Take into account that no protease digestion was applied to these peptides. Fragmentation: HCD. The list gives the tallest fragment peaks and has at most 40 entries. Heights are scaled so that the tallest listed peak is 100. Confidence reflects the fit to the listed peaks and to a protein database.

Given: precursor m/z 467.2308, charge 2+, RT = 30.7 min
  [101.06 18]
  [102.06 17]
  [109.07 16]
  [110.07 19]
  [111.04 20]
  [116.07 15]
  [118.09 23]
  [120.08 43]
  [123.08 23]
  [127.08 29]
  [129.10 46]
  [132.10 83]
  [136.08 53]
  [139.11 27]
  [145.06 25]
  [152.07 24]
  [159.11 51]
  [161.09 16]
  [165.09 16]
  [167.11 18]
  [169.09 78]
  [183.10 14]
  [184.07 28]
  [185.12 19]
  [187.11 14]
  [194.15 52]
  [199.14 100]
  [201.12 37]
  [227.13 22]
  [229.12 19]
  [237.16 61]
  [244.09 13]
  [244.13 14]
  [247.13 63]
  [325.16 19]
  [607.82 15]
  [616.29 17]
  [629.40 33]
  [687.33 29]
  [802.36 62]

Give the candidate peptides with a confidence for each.
KDDLSGADI
Reliability: 0.99

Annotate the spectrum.
132.10 y1+ | 229.12 y2-H2O+ | 244.09 int GAD | 244.13 b2+ | 247.13 y2+ | 616.29 b6+ | 687.33 b7+ | 802.36 b8+

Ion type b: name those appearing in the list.
b2, b6, b7 and b8.

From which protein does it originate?
26S proteasome regulatory subunit 4 (Psmc1, P62192), residues 387 to 395.